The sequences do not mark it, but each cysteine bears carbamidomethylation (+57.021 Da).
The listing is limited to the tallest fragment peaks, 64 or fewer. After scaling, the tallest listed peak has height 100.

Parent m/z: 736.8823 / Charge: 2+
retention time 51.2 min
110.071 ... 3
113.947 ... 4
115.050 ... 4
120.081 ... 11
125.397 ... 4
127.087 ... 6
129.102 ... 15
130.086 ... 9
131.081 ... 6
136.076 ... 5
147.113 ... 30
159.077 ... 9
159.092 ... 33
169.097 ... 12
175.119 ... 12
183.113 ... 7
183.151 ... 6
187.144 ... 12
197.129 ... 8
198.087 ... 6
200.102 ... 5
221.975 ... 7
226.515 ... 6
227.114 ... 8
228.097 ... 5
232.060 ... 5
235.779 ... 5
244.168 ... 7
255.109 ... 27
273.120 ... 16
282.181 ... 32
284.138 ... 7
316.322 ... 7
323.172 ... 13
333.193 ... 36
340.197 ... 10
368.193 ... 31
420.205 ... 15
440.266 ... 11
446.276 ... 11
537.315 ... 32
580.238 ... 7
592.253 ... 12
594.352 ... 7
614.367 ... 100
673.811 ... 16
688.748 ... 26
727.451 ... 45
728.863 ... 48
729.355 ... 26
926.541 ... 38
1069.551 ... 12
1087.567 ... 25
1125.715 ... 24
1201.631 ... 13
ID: GGGTLCAQ(deam)LPALWK - firm
Molecular formula: C66H105N17O19S
Monoisotopic mass: 1471.7493 Da
Precursor mass error: +0.5 ppm
Matched intensity: 49%
Protein match: Deoxyribonuclease-2-alpha (DNASE2, O00115)
Order taken from the database: G3-T4, C6-Q8, P10-A11
Ion assignments: b2 115.050; y1-H2O 129.102; y1-NH3 130.086; int GT-CO 131.081; y1 147.113; int GT 159.077; W immonium 159.092; int PA 169.097; b4-H2O 255.109; b4 273.120; int LPA 282.181; y2 333.193; b5-H2O 368.193; y3 446.276; y5 614.367; y6 727.451; y9 1087.567

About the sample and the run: Biological source: Homo sapiens. Proteolytic enzyme: trypsin. Fragment ions were generated by HCD.